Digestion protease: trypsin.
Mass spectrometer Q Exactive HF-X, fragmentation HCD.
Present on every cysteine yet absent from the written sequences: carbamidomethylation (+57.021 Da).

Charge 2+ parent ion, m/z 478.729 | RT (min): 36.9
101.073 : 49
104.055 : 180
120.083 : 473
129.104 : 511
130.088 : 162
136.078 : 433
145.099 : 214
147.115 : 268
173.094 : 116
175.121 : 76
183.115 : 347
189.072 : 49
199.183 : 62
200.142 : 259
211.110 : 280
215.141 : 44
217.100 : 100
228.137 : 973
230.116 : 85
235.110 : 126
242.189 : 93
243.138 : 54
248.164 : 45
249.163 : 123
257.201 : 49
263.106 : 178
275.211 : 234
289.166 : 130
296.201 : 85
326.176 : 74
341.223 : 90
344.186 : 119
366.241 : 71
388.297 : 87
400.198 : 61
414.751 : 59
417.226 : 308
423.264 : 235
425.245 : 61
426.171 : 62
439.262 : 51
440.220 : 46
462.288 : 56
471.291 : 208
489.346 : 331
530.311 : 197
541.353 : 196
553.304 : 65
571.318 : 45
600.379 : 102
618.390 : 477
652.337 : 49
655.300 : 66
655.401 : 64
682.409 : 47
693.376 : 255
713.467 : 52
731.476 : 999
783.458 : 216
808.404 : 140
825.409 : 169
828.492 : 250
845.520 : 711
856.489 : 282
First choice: MGIDEYTK
Certainty: good
Other contenders: n/a
PTMs: none
Elemental formula: C41H65N9O15S
Calculated mass: 955.4321 Da
Explained intensity: 16%
Bond coverage: 5 of 7
Residues the ladder does not order: D4-Y6
Ion assignments:
  104.055 imm. M
  129.104 y1-H2O
  130.088 y1-NH3
  136.078 imm. Y
  147.115 y1
  189.072 b2
  248.164 y2
  655.300 y5
  825.409 y7
Likely co-fragmented peptide: FDYIQGGR/2 at m/z 478.24, with y1 175.121, b2 263.106, y3 289.166, y4 417.226, b3 426.171, y5 530.311, y6 693.376, y7 808.404